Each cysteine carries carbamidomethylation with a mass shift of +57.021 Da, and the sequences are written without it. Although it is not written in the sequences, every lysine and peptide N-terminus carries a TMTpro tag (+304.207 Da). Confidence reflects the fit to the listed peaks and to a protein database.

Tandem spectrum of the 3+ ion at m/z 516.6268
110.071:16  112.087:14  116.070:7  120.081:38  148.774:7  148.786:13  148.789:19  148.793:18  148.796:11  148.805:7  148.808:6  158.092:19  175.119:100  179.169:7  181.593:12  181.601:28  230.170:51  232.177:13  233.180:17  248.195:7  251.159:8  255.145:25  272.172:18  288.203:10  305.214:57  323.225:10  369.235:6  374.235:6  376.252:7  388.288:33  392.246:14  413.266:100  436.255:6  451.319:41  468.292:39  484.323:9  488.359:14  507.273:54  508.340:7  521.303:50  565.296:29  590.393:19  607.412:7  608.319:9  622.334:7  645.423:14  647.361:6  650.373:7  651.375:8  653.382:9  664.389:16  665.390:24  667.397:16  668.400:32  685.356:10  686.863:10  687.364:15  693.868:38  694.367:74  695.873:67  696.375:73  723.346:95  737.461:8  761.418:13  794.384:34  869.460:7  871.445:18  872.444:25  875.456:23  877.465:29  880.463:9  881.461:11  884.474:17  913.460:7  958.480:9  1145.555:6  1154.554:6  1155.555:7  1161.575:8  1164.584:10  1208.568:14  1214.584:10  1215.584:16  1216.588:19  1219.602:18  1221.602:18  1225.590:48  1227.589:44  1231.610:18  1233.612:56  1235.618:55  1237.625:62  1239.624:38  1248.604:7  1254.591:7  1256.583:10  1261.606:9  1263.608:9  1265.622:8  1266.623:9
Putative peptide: SDTDAFKR
P(correct): 99%
Chemical formula: C55[13C]14H112N14[15N]4O21
Theoretical neutral mass: 1546.8601 Da
Bond coverage: 6 of 7
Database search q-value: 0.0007
Source protein: Carnitine O-palmitoyltransferase 2, mitochondrial (Cpt2, P52825)
Measured neutral mass: 1546.859 Da
Stretches of unproven order: F6-K7
Ion assignments: y1 = 175.119, y4^2 = 413.266, y6^2 = 521.303, b1 = 392.246, b2 = 507.273, b3 = 608.319, b4 = 723.346, b5 = 794.384, y1-NH3 = 158.092, y2-NH3 = 590.393, y3-NH3 = 737.461, y3-NH3^2 = 369.235, imm(R-NH3) = 112.087, imm(F) = 120.081, whole tag = 305.214

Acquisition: The specimen is from Mus musculus. Experimental condition: material: liver; mixed channels: liver from 8 mouse strains (129S1/SvImJ, A/J, C57BL/6J, CAST/EiJ, NOD/ShiLtJ, NZO/HlLtJ, PWK/PhJ, WSB/EiJ). The enzyme used for digestion was trypsin. The spectra come from Orbitrap Eclipse, and fragmentation was by HCD.